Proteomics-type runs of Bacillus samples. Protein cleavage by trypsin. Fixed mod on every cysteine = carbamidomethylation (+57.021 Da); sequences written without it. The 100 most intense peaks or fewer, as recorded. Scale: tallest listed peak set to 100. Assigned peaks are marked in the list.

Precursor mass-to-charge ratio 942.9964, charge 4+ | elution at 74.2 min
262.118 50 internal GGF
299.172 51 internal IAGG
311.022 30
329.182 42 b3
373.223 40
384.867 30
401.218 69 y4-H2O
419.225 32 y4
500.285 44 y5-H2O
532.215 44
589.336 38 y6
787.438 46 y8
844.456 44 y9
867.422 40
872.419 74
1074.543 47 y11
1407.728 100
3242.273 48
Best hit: TNLPGVFVAGDAAFYESKLRLIAGGFTEGPTAVNSAK
Confidence: low, 60%